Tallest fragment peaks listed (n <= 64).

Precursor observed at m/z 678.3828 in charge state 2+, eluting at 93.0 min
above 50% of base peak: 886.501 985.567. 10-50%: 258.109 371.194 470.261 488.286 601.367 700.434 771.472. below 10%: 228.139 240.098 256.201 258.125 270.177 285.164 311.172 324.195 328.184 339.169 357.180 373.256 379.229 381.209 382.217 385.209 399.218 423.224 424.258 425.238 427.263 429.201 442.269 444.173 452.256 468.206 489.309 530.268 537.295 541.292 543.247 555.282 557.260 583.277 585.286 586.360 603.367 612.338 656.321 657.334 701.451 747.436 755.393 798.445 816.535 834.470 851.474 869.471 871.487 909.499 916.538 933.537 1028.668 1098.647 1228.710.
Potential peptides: {"GAELVDAVLDVVR": "secure, 99%"}
Modifications: none; Molecular formula: C59H102N16O20; Theoretical neutral mass: 1354.7456 Da; Precursor mass error: +4.0 ppm; Explained intensity: 72%; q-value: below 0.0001; Peptide ends: one end was not made by the enzyme; Residues whose order the peaks leave open: G1-E3, V11-R13
Fragment ions: 240.098 b3-H2O, 258.109 b3, 328.184 int. LVD, 371.194 b4, 373.256 y3, 385.209 int. VDAV, 442.269 a5, 452.256 b5-H2O, 470.261 b5, 488.286 y4, 585.286 b6, 601.367 y5, 656.321 b7, 700.434 y6, 755.393 b8, 771.472 y7, 869.471 y8-NH3, 886.501 y8, 985.567 y9, 1098.647 y10

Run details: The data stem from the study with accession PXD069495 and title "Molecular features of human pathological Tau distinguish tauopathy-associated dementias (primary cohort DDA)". The sample derives from Homo sapiens. Digest: trypsin. Instrument used: timsTOF Pro.